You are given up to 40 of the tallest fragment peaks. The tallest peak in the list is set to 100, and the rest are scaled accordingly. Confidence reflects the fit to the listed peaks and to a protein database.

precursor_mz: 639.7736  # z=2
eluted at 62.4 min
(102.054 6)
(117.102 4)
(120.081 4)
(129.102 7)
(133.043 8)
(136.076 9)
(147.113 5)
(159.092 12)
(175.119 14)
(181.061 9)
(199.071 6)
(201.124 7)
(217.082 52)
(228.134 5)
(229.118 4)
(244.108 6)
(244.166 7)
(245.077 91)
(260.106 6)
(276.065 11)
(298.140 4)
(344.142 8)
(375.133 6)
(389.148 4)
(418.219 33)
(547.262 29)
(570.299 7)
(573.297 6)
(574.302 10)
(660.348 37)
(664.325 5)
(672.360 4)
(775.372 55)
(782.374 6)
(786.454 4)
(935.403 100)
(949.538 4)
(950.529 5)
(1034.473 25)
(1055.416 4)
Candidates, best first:
#1 DEVC[Carbamidomethyl]DIEGWR, 99%
Modifications: carbamidomethylation on C4; Elemental formula: C53H79N15O20S; Precursor error: -1.6 ppm; Intensity explained: 82%; Bond coverage: 7 of 9; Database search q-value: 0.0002; Source protein: Cytosol aminopeptidase (S-Lap1, Q9VSM6); Species: Drosophila melanogaster; Residues whose order the peaks leave open: D1-E2, G8-W9
Peak labels: {"E immonium": 102.05, "C(cam) immonium": 133.04, "W immonium": 159.09, "y1+": 175.12, "EV-CO internal": 201.12, "a2+": 217.08, "EV internal": 229.12, "GW internal": 244.11, "b2+": 245.08, "VC[Carbamidomethyl] internal": 260.11, "C[Carbamidomethyl]D internal": 276.07, "b3+": 344.14, "VC[Carbamidomethyl]D internal": 375.13, "EVC[Carbamidomethyl] internal": 389.15, "y3+": 418.22, "y4+": 547.26, "y5+": 660.35, "y6+": 775.37, "y7+": 935.40, "y8+": 1034.47}

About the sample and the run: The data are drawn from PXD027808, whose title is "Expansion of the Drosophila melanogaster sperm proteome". Sample source (organism): Drosophila melanogaster. Sample conditions: strain: w1118; material: sperm from seminal vesicles; time: 7 days old; medium: cornmeal medium. Peptides were produced with trypsin as the protease. The mass spectrometer was Q Exactive.